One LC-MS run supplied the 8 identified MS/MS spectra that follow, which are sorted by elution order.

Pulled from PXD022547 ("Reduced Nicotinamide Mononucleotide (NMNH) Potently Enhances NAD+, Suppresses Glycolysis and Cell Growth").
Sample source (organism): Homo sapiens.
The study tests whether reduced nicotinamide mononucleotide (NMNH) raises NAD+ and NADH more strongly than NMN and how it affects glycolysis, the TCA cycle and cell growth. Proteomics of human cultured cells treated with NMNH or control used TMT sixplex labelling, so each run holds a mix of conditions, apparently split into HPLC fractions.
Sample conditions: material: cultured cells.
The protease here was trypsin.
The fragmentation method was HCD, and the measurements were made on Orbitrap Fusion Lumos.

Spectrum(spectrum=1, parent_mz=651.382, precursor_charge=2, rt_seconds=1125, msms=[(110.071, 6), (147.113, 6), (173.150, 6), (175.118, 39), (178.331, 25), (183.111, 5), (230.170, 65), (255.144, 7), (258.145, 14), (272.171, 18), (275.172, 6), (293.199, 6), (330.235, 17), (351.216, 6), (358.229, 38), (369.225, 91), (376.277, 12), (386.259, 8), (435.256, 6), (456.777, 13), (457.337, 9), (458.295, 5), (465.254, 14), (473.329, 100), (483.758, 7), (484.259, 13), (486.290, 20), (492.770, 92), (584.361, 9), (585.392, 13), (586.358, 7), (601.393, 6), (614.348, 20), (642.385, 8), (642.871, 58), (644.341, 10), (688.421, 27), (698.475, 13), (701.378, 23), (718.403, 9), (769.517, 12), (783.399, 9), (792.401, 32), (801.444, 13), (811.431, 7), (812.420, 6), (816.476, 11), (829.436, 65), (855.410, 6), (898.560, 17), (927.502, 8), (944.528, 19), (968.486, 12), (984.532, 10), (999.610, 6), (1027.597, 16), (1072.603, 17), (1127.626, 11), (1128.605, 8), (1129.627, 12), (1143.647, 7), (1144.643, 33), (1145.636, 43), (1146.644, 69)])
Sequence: (tmt)-QQQSQPK(tmt) (99%)
Modifications: a TMT 6/10/11-plex tag on the N-terminus and a TMT 6/10/11-plex tag on K7 | Elemental formula: C50[13C]8H98N14[15N]2O17 | Theoretical neutral mass: 1300.7505 Da | Share of listed intensity explained: 42% | Protein match: Ribonucleoprotein PTB-binding 2 (RAVER2, Q9HCJ3) | Location: 547-553 | Order not fixed by the main ion series: none
Annotated peaks: 473.33: y(2)+, 230.17: intact tag, 829.44: b(5)+, 642.87: precursor-NH3++, 358.23: b(1)+, 688.42: y(4)+, 701.38: b(4)+, 614.35: b(3)+, 486.29: b(2)+, 944.53: y(6)+, 330.24: a(1)+, 801.44: a(5)+, 376.28: y(1)+, 816.48: y(5)+, 584.36: y(3)-NH3+, 927.50: y(6)-NH3+, 642.39: precursor-H2O++, 586.36: a(3)+, 811.43: b(5)-H2O+, 812.42: b(5)-NH3+, 601.39: y(3)+, 458.30: a(2)+

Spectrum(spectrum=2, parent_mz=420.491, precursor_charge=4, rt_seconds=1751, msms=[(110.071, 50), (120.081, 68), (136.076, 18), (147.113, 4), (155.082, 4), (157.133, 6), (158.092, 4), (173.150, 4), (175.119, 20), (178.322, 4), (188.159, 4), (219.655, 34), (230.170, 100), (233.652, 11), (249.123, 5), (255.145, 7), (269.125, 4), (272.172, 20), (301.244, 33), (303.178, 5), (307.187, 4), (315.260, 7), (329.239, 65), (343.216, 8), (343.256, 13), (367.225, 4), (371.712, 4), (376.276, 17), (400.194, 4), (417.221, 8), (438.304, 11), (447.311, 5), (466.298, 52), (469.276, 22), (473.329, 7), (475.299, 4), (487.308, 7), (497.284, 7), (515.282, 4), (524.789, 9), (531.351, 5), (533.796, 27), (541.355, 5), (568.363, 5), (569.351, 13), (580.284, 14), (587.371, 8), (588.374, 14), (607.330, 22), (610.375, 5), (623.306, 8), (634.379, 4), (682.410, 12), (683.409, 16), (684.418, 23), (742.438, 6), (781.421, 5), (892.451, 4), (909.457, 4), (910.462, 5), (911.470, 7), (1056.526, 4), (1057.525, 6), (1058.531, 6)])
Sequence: (tmt)-VHFEK(tmt)YNQR (99%)
Modifications: a TMT 6/10/11-plex tag on the N-terminus and a TMT 6/10/11-plex tag on K5 | Elemental formula: C71[13C]8H121N19[15N]2O19 | Theoretical neutral mass: 1677.9357 Da | Share of listed intensity explained: 63% | Protein match: Pseudouridylate synthase 1 homolog (PUS1, Q9Y606) | Location: 338-346 | Order not fixed by the main ion series: none
Annotated peaks: 230.17: intact tag, 120.08: immonium F, 329.24: b(1)+, 466.30: b(2)+, 110.07: immonium H, 301.24: a(1)+, 533.80: y(6)++, 607.33: y(7)++, 469.28: y(5)++, 175.12: y(1)+, 136.08: immonium Y, 580.28: y(4)+, 233.65: b(2)++, 438.30: a(2)+, 524.79: y(6)-H2O++, 417.22: y(3)+, 487.31: internal EK(tmt), 303.18: y(2)+, 158.09: y(1)-NH3+, 371.71: b(4)++, 307.19: b(3)++, 400.19: y(3)-NH3+, 367.23: b(5)+++, 634.38: internal FEK(tmt)

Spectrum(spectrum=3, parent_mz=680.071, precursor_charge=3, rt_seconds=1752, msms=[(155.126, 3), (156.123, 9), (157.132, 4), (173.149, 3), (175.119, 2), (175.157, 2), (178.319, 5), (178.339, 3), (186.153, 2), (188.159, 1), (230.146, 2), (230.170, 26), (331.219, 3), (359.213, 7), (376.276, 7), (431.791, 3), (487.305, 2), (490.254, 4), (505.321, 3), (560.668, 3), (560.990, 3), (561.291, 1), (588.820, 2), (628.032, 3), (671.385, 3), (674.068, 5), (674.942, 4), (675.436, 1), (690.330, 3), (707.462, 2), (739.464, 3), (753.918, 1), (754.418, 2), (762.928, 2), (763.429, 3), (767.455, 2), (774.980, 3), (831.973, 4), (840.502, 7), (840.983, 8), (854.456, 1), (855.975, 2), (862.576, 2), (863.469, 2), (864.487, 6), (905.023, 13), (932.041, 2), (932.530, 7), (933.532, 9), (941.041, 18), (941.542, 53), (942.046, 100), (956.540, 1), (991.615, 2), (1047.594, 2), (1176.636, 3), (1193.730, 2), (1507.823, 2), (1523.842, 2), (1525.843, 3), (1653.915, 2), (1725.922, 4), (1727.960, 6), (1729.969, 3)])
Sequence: (tmt)-EMAEK(tmt)EK(tmt)EK(tmt) (99%)
Modifications: a TMT 6/10/11-plex tag on the N-terminus, a TMT 6/10/11-plex tag on K5, a TMT 6/10/11-plex tag on K7 and a TMT 6/10/11-plex tag on K9 | Elemental formula: C78[13C]16H160N16[15N]4O26S | Theoretical neutral mass: 2037.1952 Da | Share of listed intensity explained: 25% | Protein match: Moesin (MSN, P26038) | Location: 331-339 | Order not fixed by the main ion series: none
Annotated peaks: 230.17: intact tag, 359.21: b(1)+, 376.28: y(1)+, 840.50: y(8)++, 674.07: precursor-H2O+++, 674.94: y(5)++, 490.25: b(2)+, 831.97: b(8)++, 774.98: y(7)++, 739.46: y(6)++, 560.67: y(8)+++, 690.33: b(4)+, 431.79: y(3)++, 331.22: a(1)+, 1176.64: b(6)+, 505.32: y(2)+, 991.62: y(4)+, 588.82: b(6)++, 487.31: y(2)-H2O+, 767.46: b(7)++, 1047.59: b(5)+, 862.58: y(3)+, 561.29: b(3)+

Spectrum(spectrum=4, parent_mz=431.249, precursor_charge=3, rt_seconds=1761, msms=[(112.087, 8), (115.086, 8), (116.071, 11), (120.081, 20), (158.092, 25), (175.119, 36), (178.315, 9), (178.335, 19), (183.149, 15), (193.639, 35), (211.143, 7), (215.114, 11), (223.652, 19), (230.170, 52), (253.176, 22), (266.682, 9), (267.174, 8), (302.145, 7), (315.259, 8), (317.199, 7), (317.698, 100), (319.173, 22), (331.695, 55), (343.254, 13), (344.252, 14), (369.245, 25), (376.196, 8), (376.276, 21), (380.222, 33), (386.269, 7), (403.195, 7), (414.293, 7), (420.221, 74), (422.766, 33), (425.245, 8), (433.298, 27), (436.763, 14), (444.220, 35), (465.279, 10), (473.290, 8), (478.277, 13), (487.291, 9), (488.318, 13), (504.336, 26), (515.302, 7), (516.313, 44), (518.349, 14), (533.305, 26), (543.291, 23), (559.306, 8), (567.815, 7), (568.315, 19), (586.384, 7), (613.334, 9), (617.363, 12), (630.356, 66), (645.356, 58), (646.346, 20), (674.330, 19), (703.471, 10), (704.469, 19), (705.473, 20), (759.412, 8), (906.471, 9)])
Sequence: (tmt)-RFEPLTSGR (99%)
Modifications: a TMT 6/10/11-plex tag on the N-terminus | Elemental formula: C54[13C]4H95N16[15N]O16 | Theoretical neutral mass: 1290.7247 Da | Share of listed intensity explained: 51% | Protein match: Protein arginine N-methyltransferase 7 (PRMT7, Q9NVM4) | Location: 266-274 | Order not fixed by the main ion series: S7-G8
Annotated peaks: 420.22: y(4)+, 630.36: y(6)+, 645.36: b(3)-NH3+, 331.70: b(3)++, 230.17: intact tag, 516.31: b(2)-NH3+, 175.12: y(1)+, 193.64: b(1)++, 380.22: b(4)++, 533.31: y(5)+, 158.09: y(1)-NH3+, 319.17: y(3)+, 120.08: immonium F, 183.15: internal PL-CO, 436.76: b(5)++, 478.28: b(6)-H2O++, 215.11: y(2)-NH3+, 613.33: y(6)-NH3+, 906.47: y(8)+, 487.29: b(6)++, 267.17: b(2)++, 112.09: immonium R-NH3, 425.25: precursor-H2O+++, 386.27: b(1)+, 211.14: internal PL, 302.15: y(3)-NH3+, 403.20: y(4)-NH3+

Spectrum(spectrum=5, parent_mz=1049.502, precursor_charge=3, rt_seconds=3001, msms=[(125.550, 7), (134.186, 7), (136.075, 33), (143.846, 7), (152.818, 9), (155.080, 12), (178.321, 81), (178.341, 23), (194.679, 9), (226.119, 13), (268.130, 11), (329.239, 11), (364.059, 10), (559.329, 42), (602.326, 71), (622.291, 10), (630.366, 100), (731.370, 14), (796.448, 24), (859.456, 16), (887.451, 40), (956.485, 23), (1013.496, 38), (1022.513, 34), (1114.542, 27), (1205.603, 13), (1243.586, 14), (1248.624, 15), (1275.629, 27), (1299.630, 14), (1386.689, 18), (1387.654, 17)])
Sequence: (tmt)-VTEAPC(cam)YPGAPSTEASGQTGPQEPTSARA (90%)
Modifications: a TMT 6/10/11-plex tag on the N-terminus and carbamidomethylation on C6 | Elemental formula: C129[13C]4H209N36[15N]O49S | Theoretical neutral mass: 3145.4825 Da | Share of listed intensity explained: 61% | Protein match: Alpha-taxilin (TXLNA, P40222) | Location: 518-546 | Order not fixed by the main ion series: T2-E3, P5-C6, Y7-A10, P11-S16, G17-Q18, P21-Q22, P24-A29
Annotated peaks: 630.37: b(4)+, 602.33: y(6)+, 559.33: b(3)+, 887.45: b(6)+, 1013.50: y(10)+, 136.08: immonium Y, 1114.54: y(11)+, 1275.63: b(10)+, 956.49: y(9)+, 859.46: a(6)+, 731.37: y(7)+, 1299.63: y(13)+, 226.12: internal PQ, 155.08: internal PG, 329.24: b(1)+

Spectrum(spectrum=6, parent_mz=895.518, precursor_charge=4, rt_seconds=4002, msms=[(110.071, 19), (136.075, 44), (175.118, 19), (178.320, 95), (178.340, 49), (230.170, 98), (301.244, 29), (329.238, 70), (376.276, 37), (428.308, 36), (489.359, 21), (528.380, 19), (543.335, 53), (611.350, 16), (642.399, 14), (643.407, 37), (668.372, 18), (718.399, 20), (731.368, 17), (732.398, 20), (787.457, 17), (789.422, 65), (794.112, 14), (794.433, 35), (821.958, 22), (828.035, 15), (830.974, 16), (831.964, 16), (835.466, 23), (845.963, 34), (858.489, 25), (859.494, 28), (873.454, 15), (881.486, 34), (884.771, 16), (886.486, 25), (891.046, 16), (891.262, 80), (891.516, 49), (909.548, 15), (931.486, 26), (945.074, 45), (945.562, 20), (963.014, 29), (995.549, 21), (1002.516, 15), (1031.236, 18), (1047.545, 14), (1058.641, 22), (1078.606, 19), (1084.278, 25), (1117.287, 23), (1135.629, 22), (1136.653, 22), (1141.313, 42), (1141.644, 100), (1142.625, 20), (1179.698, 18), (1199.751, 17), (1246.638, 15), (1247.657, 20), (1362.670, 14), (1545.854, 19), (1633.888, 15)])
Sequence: (tmt)-VNEYK(tmt)ENQNIAYVSLRPAQTTVLIK(tmt) (90%)
Modifications: a TMT 6/10/11-plex tag on the N-terminus, a TMT 6/10/11-plex tag on K5 and a TMT 6/10/11-plex tag on K25 | Elemental formula: C153[13C]12H271N38[15N]3O46 | Theoretical neutral mass: 3578.0441 Da | Share of listed intensity explained: 48% | Protein match: WD repeat-containing protein 76 (WDR76, Q9H967) | Location: 21-45 | Order not fixed by the main ion series: N2-E6, V13-R16, P17-L23
Annotated peaks: 230.17: intact tag, 891.26: precursor-NH3++++, 329.24: b(1)+, 789.42: b(9)++, 543.34: y(8)-NH3++, 891.52: precursor-NH3++++ isotope, 945.07: y(15)++, 136.08: immonium Y, 376.28: y(1)+, 881.49: b(11)++, 845.96: b(10)++, 963.01: b(12)++, 301.24: a(1)+, 1084.28: y(24)+++, 1058.64: y(17)++, 489.36: y(2)+, 732.40: b(8)++, 1545.85: b(23)++, 668.37: b(7)++, 1179.70: y(19)++, 1199.75: y(9)+, 611.35: b(6)++, 828.04: y(13)++, 909.55: y(14)++, 794.11: b(16)+++, 1047.55: b(14)-NH3++

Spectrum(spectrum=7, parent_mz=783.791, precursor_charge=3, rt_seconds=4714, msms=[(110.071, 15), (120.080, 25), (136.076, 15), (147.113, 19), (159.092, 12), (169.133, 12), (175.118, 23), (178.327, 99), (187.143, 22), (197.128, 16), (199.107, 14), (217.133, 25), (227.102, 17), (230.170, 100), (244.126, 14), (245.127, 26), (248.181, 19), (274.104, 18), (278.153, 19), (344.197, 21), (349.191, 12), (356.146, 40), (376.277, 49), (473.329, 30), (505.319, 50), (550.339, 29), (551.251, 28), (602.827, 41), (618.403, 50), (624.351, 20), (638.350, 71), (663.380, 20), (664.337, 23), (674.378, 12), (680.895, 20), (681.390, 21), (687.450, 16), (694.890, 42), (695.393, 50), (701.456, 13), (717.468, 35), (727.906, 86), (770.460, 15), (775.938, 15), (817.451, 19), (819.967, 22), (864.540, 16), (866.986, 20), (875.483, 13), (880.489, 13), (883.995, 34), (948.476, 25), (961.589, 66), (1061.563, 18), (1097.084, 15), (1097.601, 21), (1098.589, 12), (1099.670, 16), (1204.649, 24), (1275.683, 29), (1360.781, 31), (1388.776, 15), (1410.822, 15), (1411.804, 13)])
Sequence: (tmt)-FSARPSSIEAIPFVIEK(tmt) (99%)
Modifications: a TMT 6/10/11-plex tag on the N-terminus and a TMT 6/10/11-plex tag on K17 | Elemental formula: C104[13C]8H179N23[15N]2O29 | Theoretical neutral mass: 2348.3510 Da | Share of listed intensity explained: 43% | Protein match: 2-hydroxyacyl-CoA lyase 1 (HACL1, Q9UJ83) | Location: 137-153 | Order not fixed by the main ion series: F1-S6, S7-E9
Annotated peaks: 230.17: intact tag, 638.35: b(10)++, 961.59: y(6)+, 695.39: b(11)++ isotope, 618.40: y(3)+, 505.32: y(2)+, 376.28: y(1)+, 694.89: b(11)++, 602.83: b(9)++, 717.47: y(4)+, 1360.78: a(11)+, 1275.68: b(10)+, 120.08: immonium F, 1204.65: b(9)+, 344.20: internal PFV, 864.54: y(5)+, 1388.78: b(11)+, 770.46: b(5)-H2O+, 875.48: b(6)+, 674.38: b(4)-NH3+

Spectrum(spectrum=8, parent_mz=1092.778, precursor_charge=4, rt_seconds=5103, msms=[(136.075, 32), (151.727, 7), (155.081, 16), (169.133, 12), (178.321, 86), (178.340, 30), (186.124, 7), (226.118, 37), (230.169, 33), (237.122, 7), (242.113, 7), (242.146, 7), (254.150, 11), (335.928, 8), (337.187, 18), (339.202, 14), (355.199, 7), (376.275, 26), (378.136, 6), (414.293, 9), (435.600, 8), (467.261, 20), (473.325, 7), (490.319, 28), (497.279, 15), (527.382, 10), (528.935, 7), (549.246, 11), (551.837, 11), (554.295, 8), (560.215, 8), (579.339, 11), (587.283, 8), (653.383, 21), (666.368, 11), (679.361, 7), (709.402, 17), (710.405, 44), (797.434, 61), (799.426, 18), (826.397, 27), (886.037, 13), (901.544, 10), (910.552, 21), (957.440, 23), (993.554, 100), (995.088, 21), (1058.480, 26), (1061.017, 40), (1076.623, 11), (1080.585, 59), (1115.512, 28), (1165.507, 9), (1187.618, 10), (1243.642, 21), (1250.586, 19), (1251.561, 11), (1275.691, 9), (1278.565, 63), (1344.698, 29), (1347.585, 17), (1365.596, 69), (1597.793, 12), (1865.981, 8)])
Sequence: (tmt)-FTTSC(cam)MTGYSPQLQGLSSGGSGSYSPGVTYSPVSGYNK(tmt) (90%)
Modifications: a TMT 6/10/11-plex tag on the N-terminus, carbamidomethylation on C5 and a TMT 6/10/11-plex tag on K38 | Elemental formula: C185[13C]8H293N45[15N]2O64S2 | Theoretical neutral mass: 4367.0768 Da | Share of listed intensity explained: 64% | Protein match: Transmembrane protein 209 (TMEM209, Q96SK2) | Location: 154-191 | Order not fixed by the main ion series: F1-T3, P11-S25, P26-V28, P32-V33
Annotated peaks: 993.55: y(7)+, 1365.60: b(10)+, 1278.57: b(9)+, 797.43: y(5)+, 1080.59: y(8)+, 710.41: y(4)+, 226.12: internal PQ, 230.17: intact tag, 136.08: immonium Y, 1344.70: y(10)+, 1115.51: b(8)+, 490.32: y(2)+, 826.40: b(5)+, 376.28: y(1)+, 1058.48: b(7)+, 957.44: b(6)+, 1243.64: y(9)+, 653.38: y(3)+, 467.26: internal PQLQ, 799.43: y(13)++, 1347.59: b(10)-H2O+, 155.08: internal PG, 497.28: y(7)++, 339.20: internal PQL, 254.15: internal PGV, 666.37: b(4)+, 579.34: b(3)+, 355.20: internal PGVT, 242.11: internal SPG